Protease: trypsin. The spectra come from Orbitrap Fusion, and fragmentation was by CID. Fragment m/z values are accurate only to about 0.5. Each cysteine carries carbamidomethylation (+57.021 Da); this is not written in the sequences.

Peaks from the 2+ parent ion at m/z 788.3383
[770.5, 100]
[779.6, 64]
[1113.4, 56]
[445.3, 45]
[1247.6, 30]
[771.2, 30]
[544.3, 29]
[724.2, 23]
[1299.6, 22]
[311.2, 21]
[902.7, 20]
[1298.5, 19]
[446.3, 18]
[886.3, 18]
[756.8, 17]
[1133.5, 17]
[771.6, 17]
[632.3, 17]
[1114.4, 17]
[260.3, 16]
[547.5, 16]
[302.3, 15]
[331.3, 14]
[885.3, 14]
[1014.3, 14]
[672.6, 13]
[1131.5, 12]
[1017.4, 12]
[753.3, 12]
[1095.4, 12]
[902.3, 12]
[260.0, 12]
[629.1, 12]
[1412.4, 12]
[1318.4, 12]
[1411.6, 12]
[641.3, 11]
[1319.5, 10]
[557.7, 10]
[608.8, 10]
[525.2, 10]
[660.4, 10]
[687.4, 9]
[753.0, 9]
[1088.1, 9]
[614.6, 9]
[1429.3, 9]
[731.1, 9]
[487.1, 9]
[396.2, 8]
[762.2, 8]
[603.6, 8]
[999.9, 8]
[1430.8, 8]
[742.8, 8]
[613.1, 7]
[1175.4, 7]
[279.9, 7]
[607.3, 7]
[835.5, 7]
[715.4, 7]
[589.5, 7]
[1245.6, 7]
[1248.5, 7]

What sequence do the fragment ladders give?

Charge 2+ and m/z 788.3383 put the neutral mass of the precursor at 1574.662 Da.

y series, C-terminal end first, starting from the mass of water plus a proton (19.018):
y2 260.3: +241.3 = a mass that would fit K/Q + L/I
y3 331.3: +71.0 = A
y4 445.3: +114.0 = N
y5 544.3: +99.0 = V
y6 672.6: +128.3 = K/Q
y8 902.7: +230.1 = a mass that would fit D + D, or E + T, or M + V
y9 1017.4: +114.7 = D
y11 1247.6: +230.2 = a mass that would fit D + D, or E + T, or M + V
y12 1318.4: +70.8 = A
End of the y ladder to MH+: 257.3 = a mass that would fit A + W, or C(+57.02) + P, or E + K/Q, or R + T

b-ion series, N-terminus onward, starting at 1.007 (a proton):
b? 1131.5: +1130.5 = an unread stretch
b? 1245.6: +114.1 = N
Difference between MH+ less water and the last b ion: 312.1 = tentatively R + R

From these steps alone: [257.3 Da]A[230.2 Da]D[230.1 Da](K/Q)VNA[241.3 Da].

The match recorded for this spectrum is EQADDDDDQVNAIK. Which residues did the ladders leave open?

Gap 257.3 -> EQ (257.101)
Gap 230.2 -> DD (230.054)
Gap 230.1 -> DD (230.054)
Gap 241.3 -> IK (241.179)
Whole peptide: calculated 1574.670 Da, measured 1574.662.

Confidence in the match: 99%
Matched peaks: 260.3 -> y2; 331.3 -> y3; 445.3 -> y4; 544.3 -> y5; 672.6 -> y6; 902.7 -> y8; 1017.4 -> y9; 1247.6 -> y11; 1318.4 -> y12; 724.2 -> y13(2+); 1131.5 -> b10; 1245.6 -> b11; 770.5 -> y7-NH3; 311.2 -> b3-H2O; 771.2 -> b7-H2O; 886.3 -> b8-H2O; 1014.3 -> b9-H2O; 1113.4 -> b10-H2O; 1298.5 -> b12-H2O; 1299.6 -> b12-NH3; 1411.6 -> b13-H2O; 779.6 -> prec-H2O(2+); 446.3 -> y4 13C; 1114.4 -> b10-H2O 13C; 1248.5 -> y11 13C; 1319.5 -> y12 13C